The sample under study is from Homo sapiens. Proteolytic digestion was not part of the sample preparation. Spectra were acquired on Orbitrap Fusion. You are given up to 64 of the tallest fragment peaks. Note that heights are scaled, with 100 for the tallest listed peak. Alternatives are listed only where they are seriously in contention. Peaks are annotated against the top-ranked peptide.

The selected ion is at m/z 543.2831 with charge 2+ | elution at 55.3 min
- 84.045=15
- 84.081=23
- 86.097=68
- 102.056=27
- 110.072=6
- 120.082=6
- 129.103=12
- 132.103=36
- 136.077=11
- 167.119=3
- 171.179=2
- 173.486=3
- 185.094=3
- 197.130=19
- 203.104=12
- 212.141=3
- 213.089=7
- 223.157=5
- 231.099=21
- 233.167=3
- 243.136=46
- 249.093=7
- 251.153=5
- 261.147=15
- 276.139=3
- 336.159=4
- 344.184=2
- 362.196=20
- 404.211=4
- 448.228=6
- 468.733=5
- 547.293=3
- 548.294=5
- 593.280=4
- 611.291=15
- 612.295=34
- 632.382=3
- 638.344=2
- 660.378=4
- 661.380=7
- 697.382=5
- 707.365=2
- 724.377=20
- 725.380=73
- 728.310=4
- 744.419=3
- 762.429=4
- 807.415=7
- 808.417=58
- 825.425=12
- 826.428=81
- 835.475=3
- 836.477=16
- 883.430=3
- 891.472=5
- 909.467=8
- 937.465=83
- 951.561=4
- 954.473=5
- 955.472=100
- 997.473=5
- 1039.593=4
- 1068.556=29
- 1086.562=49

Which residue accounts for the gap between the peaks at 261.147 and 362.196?
With a residue mass of 101.048, threonine (T) matches the gap of 101.049.

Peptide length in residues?
9 residues in total.

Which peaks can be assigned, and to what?
132.103 [y1+ +L]; 261.147 [y2+ +E]; 362.196 [y3+ +T]; 638.344 [y5+ +YI]; 276.139 [b2+ +KM[+15.9949]]; 448.228 [b4+ +TA]; 611.291 [b5+ +Y]; 724.377 [b6+ +I]; 825.425 [b7+ +T]; 954.473 [b8+ +E]; 243.136 [y2-H2O+]; 344.184 [y3-H2O+]; 212.141 [b2-CH4SO+]; 547.293 [b5-CH4SO+]; 593.280 [b5-H2O+]; 660.378 [b6-CH4SO+]; 807.415 [b7-H2O+]; 404.211 [b7-H2O++]; 468.733 [b8-H2O++]; 336.159 [internal-TAY]; 84.045 [imm E-H2O]; 84.081 [imm K-NH3]; 86.097 [imm L/I]; 102.056 [imm E]; 136.077 [imm Y]

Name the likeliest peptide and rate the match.
KM[+15.9949]TAYITEL - confident

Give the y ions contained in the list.
y1, y2, y3 and y5.

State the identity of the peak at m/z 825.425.
For m/z 825.425, the assignment is b7+: the first 7 residues (KMTAYIT), charge 1+.

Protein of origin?
Aryl hydrocarbon receptor nuclear translocator (ARNT, P27540), residues 104 to 112.

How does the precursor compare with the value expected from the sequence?
With a calculated m/z of 543.2810, the error comes to +3.9 ppm.